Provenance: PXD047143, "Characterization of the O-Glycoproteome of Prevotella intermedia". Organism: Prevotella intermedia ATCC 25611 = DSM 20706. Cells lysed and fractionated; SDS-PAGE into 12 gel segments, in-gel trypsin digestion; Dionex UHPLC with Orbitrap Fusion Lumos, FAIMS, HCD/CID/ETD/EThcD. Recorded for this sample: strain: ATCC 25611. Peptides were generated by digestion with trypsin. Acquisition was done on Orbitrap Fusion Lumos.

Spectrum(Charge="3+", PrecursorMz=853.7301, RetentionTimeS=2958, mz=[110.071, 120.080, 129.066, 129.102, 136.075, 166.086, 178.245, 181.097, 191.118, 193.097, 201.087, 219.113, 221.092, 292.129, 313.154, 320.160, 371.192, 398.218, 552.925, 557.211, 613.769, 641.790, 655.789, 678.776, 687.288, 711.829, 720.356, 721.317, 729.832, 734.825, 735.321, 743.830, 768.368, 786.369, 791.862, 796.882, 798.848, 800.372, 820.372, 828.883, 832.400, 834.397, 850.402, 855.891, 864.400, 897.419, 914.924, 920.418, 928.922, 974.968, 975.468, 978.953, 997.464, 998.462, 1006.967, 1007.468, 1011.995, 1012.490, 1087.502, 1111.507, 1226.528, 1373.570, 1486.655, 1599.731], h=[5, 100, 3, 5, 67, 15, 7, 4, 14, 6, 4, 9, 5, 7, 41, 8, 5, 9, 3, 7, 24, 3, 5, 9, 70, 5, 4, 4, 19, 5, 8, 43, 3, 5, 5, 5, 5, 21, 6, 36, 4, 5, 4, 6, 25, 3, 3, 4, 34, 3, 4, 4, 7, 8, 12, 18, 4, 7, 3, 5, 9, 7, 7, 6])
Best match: FLHANHNYNDM(+15.99)LLGAEVGYAFF (confidence 99%)
Formula: C119H163N29O33S; Monoisotopic mass: 2558.1689 Da; Explained intensity: 85%; Bond coverage: 15 of 21; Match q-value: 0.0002; Precursor neutral mass: 2558.168 Da; Specificity: one end was not made by the enzyme
Fragment matches: 120.080 immonium F, 687.288 b11 2+, 136.075 immonium Y, 743.830 b12 2+, 313.154 y2, 828.883 b14 2+, 928.922 b16 2+, 864.400 b15 2+, 613.769 b10 2+, 800.372 b13 2+, 1007.468 b18 2+ 13C, 166.086 y1, 191.118 int. AF-CO, 1006.967 b18 2+, 398.218 b3, 678.776 b11-NH3 2+, 219.113 int. AF, 1226.528 b10, 998.462 b18-NH3 2+, 735.321 b12-NH3 2+, 320.160 int. VGY, 997.464 b8, 1373.570 b11, 1486.655 b12, 292.129 int. GYA, 193.097 int. GY-CO, 855.891 b15-NH3 2+, 1599.731 b13, 820.372 b14-NH3 2+, 110.071 immonium H, 734.825 b12-H2O 2+, 791.862 b13-NH3 2+, 221.092 int. GY, 1111.507 b9, 834.397 b7, 371.192 int. LGAE, 832.400 parent-CH4SO 3+, 720.356 b6, 201.087 int. AE, 129.066 int. GA